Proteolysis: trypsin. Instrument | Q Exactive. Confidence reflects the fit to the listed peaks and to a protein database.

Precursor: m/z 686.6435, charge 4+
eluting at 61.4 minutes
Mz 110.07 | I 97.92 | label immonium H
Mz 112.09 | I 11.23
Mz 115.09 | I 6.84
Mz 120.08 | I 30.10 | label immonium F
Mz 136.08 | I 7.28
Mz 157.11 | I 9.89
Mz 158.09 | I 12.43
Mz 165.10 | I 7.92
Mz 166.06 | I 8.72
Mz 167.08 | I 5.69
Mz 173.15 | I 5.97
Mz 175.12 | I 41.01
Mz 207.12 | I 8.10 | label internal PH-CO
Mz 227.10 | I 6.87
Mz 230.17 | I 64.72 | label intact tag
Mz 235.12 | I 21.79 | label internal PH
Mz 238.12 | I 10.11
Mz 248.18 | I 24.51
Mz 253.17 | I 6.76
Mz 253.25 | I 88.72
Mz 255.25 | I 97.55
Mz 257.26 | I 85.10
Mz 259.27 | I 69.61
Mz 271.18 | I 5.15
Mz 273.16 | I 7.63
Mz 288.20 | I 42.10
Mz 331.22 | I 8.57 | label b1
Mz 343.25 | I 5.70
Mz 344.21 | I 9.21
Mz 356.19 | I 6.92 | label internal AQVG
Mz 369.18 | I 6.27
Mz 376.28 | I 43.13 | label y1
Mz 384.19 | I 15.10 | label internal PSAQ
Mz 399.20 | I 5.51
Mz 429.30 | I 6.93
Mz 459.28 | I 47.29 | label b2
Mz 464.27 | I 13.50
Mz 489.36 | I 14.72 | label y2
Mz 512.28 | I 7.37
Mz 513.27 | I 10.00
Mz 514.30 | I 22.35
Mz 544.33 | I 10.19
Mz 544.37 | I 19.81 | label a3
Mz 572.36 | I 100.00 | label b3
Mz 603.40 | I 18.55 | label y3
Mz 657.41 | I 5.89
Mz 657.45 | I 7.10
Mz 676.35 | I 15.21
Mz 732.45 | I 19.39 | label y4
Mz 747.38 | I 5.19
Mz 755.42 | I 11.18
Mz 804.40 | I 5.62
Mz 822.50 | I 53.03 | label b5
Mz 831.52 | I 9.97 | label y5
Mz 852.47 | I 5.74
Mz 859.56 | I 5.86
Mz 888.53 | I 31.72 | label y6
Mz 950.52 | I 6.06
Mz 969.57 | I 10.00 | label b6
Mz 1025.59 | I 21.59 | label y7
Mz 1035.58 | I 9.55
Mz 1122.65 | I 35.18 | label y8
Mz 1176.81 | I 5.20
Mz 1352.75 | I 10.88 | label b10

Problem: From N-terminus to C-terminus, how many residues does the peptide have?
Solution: Residue count: 21.

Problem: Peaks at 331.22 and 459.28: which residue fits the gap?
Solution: Observed difference: 128.06. Matching residue: glutamine (Q). Residue mass: 128.06.

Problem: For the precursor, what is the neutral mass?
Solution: 2742.545 Da, i.e. (m/z − 1.00728) × 4.

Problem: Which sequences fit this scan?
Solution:
1. [TMT6plex]-TQLIHFPSAQVGLPHGVENIK[TMT6plex]	90%

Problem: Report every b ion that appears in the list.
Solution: b1, b2, b3, b5, b6 and b10.

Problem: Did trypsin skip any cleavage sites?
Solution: No missed sites.

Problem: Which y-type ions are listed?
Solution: y1, y2, y3, y4, y5, y6, y7 and y8.

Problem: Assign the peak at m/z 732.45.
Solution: m/z 732.45 represents y4, namely the last 4 residues (ENIK), charge 1+.